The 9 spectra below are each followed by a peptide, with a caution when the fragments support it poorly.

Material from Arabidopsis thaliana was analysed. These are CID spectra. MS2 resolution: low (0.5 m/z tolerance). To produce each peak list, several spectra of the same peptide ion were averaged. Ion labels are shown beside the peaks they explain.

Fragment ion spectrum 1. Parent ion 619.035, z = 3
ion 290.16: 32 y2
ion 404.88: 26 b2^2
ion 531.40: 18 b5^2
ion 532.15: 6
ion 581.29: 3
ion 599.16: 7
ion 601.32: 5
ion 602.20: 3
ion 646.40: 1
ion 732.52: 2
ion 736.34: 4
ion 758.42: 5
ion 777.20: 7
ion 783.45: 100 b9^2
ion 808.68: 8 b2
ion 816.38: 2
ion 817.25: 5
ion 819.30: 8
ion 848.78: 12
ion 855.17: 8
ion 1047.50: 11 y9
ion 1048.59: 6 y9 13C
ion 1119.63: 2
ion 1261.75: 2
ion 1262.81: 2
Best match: [+304.2054]-K[+304.2054]APGVYIIDDR
Confidence: probable, 90%

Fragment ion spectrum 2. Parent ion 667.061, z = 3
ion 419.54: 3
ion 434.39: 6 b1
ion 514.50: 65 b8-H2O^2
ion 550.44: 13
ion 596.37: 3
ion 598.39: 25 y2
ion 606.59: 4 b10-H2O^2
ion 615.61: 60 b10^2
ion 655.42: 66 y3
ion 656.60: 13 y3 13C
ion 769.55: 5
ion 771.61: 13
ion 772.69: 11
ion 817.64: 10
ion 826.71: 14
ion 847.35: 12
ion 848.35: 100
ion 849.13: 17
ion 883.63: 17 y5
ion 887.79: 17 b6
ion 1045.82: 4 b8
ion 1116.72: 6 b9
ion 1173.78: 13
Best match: [+304.2054]-EVVAIASAALDGFK[+304.2054]
Confidence: probable, 90%

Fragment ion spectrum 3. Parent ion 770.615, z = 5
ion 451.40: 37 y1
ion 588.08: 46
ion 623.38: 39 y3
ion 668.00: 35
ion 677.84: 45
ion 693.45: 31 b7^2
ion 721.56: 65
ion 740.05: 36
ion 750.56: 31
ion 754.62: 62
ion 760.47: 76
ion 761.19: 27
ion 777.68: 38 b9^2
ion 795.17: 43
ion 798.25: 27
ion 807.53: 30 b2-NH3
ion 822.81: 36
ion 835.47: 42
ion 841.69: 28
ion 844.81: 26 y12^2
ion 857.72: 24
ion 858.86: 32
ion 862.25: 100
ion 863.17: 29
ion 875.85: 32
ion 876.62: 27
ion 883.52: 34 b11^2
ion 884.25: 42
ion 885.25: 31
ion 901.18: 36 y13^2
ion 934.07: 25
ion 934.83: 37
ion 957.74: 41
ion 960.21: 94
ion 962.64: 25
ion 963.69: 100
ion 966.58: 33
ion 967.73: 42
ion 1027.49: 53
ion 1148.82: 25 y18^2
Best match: [+304.2054]-K[+304.2054]SDLGEFPAPDPSVLVQNFNISDFN[+0.9840]GK[+304.2054]
Confidence: favoured, 75%
Also possible: [+304.2054]-K[+304.2054]SDLGEFPAPDPSVLVQN[+0.9840]FNISDFNGK[+304.2054] [outside chance, 5%]
Too few site-determining ions to place the modification firmly.

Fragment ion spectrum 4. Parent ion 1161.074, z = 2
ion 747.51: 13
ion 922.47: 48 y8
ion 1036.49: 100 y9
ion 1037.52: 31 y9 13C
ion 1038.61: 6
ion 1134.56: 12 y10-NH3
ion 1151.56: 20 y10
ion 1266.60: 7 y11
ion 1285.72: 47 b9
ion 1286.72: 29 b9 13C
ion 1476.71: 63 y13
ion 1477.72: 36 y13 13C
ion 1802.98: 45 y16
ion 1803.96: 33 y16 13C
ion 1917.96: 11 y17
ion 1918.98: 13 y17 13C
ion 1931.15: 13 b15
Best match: [+304.2054]-VDLNVPLDDNSN[+0.9840]ITDDTR
Confidence: favoured, 65%
Also possible: [+304.2054]-VDLNVPLDDN[+0.9840]SNITDDTR [outside chance, 25%]
Too few site-determining ions to place the modification firmly.

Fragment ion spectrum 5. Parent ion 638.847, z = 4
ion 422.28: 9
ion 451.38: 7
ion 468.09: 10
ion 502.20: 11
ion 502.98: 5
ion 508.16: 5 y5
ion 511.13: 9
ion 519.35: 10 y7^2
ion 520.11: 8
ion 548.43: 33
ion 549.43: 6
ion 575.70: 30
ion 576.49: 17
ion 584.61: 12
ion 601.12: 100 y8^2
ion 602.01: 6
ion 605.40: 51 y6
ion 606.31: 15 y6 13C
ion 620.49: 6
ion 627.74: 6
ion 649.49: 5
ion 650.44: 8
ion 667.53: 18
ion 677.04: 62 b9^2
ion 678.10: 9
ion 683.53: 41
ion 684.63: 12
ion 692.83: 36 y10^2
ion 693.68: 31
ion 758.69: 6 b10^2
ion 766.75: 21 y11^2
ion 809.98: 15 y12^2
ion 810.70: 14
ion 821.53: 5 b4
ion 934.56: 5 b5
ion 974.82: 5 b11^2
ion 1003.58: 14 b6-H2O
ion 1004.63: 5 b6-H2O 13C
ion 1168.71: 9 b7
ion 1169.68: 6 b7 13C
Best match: [+304.2054]-Q[+0.9840]VQC[+57.0215]ISFIAYK[+304.2054]PPSFTG
Confidence: favoured, 70%
Also possible: [+304.2054]-QVQ[+0.9840]C[+57.0215]ISFIAYK[+304.2054]PPSFTG [outside chance, 30%]
Too few site-determining ions to place the modification firmly.

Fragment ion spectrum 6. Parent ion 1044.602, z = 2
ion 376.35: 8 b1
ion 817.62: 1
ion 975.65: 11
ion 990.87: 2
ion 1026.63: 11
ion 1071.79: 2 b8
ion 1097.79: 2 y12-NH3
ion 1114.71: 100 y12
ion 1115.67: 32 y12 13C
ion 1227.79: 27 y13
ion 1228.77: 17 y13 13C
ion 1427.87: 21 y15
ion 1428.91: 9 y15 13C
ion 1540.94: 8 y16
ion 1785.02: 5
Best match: [+304.2054]-AATLAELPAGSVVGTASLR
Confidence: probable, 90%

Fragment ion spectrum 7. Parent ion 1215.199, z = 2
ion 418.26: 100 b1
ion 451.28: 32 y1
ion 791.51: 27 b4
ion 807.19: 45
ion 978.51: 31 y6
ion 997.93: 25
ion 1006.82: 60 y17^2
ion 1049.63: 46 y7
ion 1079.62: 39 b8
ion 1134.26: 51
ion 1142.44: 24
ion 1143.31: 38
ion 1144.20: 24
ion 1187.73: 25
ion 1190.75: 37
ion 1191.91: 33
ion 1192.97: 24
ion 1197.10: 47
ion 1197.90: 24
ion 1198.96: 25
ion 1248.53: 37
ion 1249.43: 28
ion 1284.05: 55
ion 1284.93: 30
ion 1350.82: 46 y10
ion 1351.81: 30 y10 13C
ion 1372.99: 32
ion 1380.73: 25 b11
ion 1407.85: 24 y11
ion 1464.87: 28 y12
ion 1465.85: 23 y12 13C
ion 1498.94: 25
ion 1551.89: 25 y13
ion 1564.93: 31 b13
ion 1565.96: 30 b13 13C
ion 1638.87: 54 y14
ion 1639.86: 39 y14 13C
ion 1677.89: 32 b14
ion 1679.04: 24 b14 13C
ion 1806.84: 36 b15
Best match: [+304.2054]-LPYLSSGGPGFALLETAK[+304.2054]
Confidence: secure, 99%

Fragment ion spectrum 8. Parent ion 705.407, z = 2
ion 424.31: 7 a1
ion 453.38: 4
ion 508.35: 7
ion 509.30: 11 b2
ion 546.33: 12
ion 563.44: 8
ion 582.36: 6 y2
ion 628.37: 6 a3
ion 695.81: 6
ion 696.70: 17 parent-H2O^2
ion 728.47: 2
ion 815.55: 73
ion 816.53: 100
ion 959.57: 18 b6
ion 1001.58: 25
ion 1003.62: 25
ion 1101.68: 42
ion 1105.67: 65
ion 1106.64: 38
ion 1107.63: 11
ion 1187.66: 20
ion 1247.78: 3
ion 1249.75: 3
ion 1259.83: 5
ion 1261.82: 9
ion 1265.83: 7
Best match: [+304.2054]-FGFATMK[+304.2054]
Confidence: probable, 90%

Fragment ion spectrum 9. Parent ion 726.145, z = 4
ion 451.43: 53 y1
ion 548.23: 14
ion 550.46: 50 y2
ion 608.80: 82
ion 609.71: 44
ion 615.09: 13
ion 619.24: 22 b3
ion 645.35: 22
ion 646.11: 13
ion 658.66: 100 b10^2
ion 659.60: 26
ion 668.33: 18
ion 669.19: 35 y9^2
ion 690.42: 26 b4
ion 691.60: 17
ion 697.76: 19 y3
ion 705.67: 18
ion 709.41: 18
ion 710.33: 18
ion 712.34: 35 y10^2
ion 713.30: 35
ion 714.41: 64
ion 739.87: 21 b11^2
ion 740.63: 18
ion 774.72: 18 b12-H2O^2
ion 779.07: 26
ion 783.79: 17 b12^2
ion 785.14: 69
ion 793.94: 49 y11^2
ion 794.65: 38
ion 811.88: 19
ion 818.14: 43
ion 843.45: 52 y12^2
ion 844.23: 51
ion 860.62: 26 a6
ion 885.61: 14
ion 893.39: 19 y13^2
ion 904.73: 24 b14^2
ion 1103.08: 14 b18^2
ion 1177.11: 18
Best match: [+304.2054]-NTVAPTTQVVYSQNPDANFVK[+304.2054]
Confidence: secure, 99%